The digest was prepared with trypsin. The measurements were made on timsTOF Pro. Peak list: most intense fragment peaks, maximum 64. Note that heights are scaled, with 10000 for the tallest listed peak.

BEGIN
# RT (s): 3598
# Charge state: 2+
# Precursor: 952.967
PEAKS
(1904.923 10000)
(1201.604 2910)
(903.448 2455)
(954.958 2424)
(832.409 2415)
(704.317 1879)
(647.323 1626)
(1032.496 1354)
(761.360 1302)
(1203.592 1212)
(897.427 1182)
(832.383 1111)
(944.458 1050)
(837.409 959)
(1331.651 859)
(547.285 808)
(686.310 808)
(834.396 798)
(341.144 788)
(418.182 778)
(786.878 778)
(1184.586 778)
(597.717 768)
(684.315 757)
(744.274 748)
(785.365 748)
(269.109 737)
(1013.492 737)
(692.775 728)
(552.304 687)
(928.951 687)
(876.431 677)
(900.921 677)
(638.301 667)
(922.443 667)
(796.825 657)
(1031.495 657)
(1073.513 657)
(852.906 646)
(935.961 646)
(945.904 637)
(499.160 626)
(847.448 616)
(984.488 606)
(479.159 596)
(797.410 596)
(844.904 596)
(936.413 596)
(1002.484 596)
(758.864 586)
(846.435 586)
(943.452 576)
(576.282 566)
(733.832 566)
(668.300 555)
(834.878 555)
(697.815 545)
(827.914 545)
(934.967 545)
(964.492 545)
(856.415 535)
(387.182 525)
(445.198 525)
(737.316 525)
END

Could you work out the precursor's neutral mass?
Using (m/z − 1.00728) × 2, the mass is 1903.919 Da.

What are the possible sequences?
LSSTWEGIQAGQELEEK
How sure: 0.99

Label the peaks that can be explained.
387.182 y3-H2O
647.323 y5
686.310 b6-H2O
704.317 b6
758.864 y13(2+)
761.360 b7
832.409 y7
852.906 y15(2+)
856.415 b8-H2O
903.448 y8
944.458 precursor-NH3(2+)
984.488 b9-H2O
1002.484 b9
1013.492 y9-H2O
1031.495 y9
1073.513 b10
1184.586 y11-NH3
1201.604 y11
1904.923 precursor